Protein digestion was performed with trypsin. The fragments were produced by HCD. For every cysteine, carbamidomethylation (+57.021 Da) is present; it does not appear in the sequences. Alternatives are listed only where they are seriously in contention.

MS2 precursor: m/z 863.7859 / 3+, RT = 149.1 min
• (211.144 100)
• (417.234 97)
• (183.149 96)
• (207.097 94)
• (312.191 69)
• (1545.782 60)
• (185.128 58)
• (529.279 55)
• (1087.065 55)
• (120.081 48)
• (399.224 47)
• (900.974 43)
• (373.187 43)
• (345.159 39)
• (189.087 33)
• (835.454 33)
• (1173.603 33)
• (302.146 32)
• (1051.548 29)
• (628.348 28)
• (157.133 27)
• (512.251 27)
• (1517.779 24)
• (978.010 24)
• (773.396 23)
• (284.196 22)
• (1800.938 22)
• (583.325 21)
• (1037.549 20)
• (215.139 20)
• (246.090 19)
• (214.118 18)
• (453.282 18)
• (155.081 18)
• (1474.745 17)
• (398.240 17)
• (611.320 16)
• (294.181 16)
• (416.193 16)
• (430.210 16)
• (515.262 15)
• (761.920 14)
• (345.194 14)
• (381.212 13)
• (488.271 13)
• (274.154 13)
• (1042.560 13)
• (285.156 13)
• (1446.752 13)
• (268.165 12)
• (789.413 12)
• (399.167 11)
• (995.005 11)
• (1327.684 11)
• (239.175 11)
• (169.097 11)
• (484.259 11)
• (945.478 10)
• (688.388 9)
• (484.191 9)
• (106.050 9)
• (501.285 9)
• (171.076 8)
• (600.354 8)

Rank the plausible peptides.
LAVNMVPFPRLHFFMPGFAPLTS (confidence 0.99)

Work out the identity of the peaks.
m/z 106.050: y1
m/z 120.081: immonium F
m/z 155.081: int(PG)
m/z 157.133: a2
m/z 169.097: int(AP)
m/z 183.149: int(PL-CO)
m/z 185.128: b2
m/z 189.087: y2-H2O
m/z 207.097: y2
m/z 211.144: int(PL)
m/z 214.118: int(VN)
m/z 215.139: int(LT)
m/z 246.090: int(NM)
m/z 284.196: b3
m/z 285.156: int(AVN)
m/z 294.181: int(PLT-H2O)
m/z 312.191: int(PLT)
m/z 345.159: int(VNM)
m/z 373.187: int(PGFA)
m/z 381.212: b4-NH3
m/z 398.240: b4
m/z 399.224: y4-H2O
m/z 416.193: int(AVNM)
m/z 417.234: y4
m/z 488.271: y5
m/z 501.285: a5
m/z 512.251: b5-NH3
m/z 529.279: b5
m/z 583.325: int(PGFAPL)
m/z 600.354: a6
m/z 611.320: b6-NH3
m/z 628.348: b6
m/z 688.388: b12^2+
m/z 761.920: b13^2+
m/z 789.413: y8
m/z 835.454: b14^2+
m/z 900.974: b15^2+
m/z 978.010: b17^2+
m/z 1051.548: b18^2+
m/z 1087.065: b19^2+
m/z 1800.938: b15

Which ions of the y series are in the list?
y1, y2, y4, y5 and y8.

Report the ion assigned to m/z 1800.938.
m/z 1800.938 = b15; the first 15 residues (LAVNMVPFPRLHFFM), charge 1+.